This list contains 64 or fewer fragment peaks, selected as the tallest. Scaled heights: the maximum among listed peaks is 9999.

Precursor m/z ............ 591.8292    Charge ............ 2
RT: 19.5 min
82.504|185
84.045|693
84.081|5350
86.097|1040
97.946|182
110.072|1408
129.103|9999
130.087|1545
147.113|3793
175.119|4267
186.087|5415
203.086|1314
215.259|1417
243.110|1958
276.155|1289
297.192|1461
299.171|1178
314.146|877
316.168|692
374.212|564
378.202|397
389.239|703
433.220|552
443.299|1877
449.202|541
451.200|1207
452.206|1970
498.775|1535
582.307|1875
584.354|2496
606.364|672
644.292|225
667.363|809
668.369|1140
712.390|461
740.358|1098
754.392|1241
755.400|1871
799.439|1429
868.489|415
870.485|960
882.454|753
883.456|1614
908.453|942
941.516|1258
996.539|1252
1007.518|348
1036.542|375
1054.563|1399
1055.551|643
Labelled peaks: 129.103 = y1-H2O, 84.081 = imm K-NH3, 147.113 = y1, 443.299 = y4, 130.087 = y1-NH3, 1054.563 = y9, 740.358 = b6, 908.453 = b8, 84.045 = imm E-H2O, 606.364 = y5, 868.489 = y7, 1036.542 = b9
Suggested sequence: KGEYVYPAKK
Posterior probability: 0.99
Could also be: none
Modifications: none
Formula: C56H87N13O15
Calculated mass: 1181.6445 Da
Mass error: -0.5 ppm
Source protein: Putative helicase MOV-10 (Mov10, P23249)
Position in protein: 603-612
Organism: Mus musculus
Observed mass: 1181.644 Da
Residues whose order the peaks leave open: G2-E3, Y4-V5, P7-A8

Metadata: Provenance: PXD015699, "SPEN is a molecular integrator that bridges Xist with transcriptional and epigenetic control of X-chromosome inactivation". Material from Mus musculus was analysed. Recorded for this sample: material: nuclear extract; extract: GFP-trap immunoprecipitate. Protein digestion was performed with trypsin. Instrument: Q Exactive HF-X, HCD.